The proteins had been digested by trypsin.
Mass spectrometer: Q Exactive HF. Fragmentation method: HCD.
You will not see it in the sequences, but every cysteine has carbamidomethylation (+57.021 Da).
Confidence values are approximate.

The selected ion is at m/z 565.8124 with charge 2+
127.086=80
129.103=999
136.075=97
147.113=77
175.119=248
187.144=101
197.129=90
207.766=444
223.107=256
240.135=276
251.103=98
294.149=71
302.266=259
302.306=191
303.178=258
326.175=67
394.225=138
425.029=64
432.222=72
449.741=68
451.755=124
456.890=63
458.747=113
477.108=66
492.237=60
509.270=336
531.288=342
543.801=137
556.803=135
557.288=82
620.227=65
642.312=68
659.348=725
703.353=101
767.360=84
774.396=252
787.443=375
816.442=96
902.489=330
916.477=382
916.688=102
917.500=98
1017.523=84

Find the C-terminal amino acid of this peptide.
Arginine (R)

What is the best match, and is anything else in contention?
LTEKQVEQR (99%)

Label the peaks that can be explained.
175.119 y1+; 187.144 a2+; 197.129 b2-H2O+; 303.178 y2+; 326.175 b3-H2O+; 394.225 y6++; 432.222 y3+; 449.741 y7-H2O++; 458.747 y7++; 509.270 y8++; 531.288 y4+; 556.803 precursor-H2O++; 659.348 y5+; 787.443 y6+; 916.477 y7+

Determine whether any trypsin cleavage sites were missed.
1; cleavage was missed after K4.

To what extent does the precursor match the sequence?
The calculated value is m/z 565.8118, and the resulting error is +1.0 ppm.

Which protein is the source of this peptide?
Integrin beta-4 (ITGB4, P16144), residues 901 to 909.